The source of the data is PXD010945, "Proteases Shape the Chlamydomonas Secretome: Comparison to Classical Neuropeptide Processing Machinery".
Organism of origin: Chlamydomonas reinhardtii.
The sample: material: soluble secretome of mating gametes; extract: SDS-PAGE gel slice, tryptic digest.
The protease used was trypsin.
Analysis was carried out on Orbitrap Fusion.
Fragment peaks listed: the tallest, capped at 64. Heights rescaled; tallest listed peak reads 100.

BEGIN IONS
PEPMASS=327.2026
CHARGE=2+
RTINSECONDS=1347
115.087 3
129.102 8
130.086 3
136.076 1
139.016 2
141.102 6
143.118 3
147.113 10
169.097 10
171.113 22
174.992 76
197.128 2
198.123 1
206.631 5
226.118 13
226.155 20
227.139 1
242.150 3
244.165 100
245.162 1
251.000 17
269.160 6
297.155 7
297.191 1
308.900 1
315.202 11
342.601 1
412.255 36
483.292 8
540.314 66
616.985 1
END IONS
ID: IGAPAPK [0.99]
Monoisotopic mass: 652.3908 Da
Error: -0.2 ppm
Explained intensity: 75%
Backbone bonds with an ion: 6 of 6
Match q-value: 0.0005
Protein's organism: Chlamydomonas reinhardtii
Precursor neutral mass: 652.391 Da
Ion assignments: 129.102 (y(1)-H2O), 130.086 (y(1)-NH3), 141.102 (internal AP-CO), 143.118 (a(2)), 147.113 (y(1)), 169.097 (internal AP), 171.113 (b(2)), 206.631 (y(4)++), 226.118 (internal GAP), 226.155 (y(2)-H2O), 227.139 (y(2)-NH3), 242.150 (b(3)), 244.165 (y(2)), 297.155 (internal GAPA), 297.191 (y(3)-H2O), 315.202 (y(3)), 412.255 (y(4)), 483.292 (y(5)), 540.314 (y(6))